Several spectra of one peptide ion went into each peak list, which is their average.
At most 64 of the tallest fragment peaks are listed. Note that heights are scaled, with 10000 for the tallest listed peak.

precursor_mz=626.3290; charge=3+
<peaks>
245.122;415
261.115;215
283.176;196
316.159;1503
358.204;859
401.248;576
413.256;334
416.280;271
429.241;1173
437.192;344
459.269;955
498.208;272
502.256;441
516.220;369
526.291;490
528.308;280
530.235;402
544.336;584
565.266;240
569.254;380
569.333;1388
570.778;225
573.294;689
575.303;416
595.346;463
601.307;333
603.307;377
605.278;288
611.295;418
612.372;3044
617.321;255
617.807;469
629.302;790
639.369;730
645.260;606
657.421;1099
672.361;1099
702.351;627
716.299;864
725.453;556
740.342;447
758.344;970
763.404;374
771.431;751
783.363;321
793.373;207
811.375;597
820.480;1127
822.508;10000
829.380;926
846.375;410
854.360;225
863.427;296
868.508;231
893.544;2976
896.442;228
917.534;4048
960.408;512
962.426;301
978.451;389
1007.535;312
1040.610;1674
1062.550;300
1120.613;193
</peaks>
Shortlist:
* ITEADVEAMPYLQAVVK (prob. 0.99)
Formula: C84H137N19O27S
Calculated monoisotopic mass: 1875.9652 Da
Explained intensity: 29%
Backbone bonds with an ion: 9 of 16
Interpreted peaks:
416.280,y4
459.269,y8^2
502.256,internal-PYLQ
530.235,b5
544.336,y5
573.294,internal-PYLQA
601.307,a6
611.295,b6-H2O
629.302,b6
657.421,y6
672.361,internal-PYLQAV
740.342,b7-H2O
758.344,b7
811.375,b8-H2O
820.480,y7
829.380,b8
917.534,y8

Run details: Sample organism: Zea mays. MS/MS fragmentation: CID.